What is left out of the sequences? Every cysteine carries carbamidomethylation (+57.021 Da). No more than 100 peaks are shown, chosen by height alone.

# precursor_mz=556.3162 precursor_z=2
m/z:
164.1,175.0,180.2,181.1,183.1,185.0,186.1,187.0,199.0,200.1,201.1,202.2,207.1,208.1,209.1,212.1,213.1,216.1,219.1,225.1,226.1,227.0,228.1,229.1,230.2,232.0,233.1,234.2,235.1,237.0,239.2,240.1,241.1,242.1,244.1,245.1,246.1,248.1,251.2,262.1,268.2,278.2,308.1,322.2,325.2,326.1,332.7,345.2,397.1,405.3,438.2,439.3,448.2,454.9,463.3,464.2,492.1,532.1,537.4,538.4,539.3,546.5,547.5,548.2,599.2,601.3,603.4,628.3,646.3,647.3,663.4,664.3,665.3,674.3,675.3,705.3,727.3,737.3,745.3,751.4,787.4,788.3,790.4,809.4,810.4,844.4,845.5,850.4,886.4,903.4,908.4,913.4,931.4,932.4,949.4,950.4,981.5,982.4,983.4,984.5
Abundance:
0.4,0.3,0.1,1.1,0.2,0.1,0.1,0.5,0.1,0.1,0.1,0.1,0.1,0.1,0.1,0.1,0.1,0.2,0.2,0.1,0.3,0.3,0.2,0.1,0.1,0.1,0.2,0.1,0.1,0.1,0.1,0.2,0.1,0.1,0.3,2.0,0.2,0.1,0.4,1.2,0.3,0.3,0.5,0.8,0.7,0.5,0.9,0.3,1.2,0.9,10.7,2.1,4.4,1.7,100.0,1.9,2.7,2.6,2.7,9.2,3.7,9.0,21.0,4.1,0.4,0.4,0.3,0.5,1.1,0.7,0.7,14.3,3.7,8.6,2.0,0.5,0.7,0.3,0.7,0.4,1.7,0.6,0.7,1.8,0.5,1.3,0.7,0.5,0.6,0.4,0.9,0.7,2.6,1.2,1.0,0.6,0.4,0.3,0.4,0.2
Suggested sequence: GEVR[Label:13C(6)]PELGSR[Label:13C(6)] - high, 99%
Molecular formula: C33[13C]12H78N16O16 | Theoretical neutral mass: 1110.6184 Da | Precursor mass error: -0.5 ppm | Explained intensity: 70% | Cleavages seen: 4 of 9 | Source protein: Multifunctional protein CAD (CAD, P27708) | Protein positions: 1658-1667 | Measured neutral mass: 1110.618 Da | Residues the ladder does not order: G1-E2, V3-R4, P5-E6, L7-S9
Fragment annotation:
mz,ion
438.2,y4
439.3,y4 iso1
448.2,b4
463.3,y8²⁺
547.5,parent-H2O²⁺
664.3,y6
665.3,y6 iso1
674.3,b6
675.3,b6 iso1
931.4,b9
932.4,b9 iso1

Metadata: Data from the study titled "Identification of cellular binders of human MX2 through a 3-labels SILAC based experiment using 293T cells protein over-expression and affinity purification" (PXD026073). This one is from Homo sapiens. Recorded for this sample: strain: 293T; material: cell lysate; extract: streptavidin affinity purification. Proteins were cut into peptides with trypsin. What were the spectra measured on? LTQ Orbitrap Velos. MS2 resolution: low (0.5 m/z tolerance).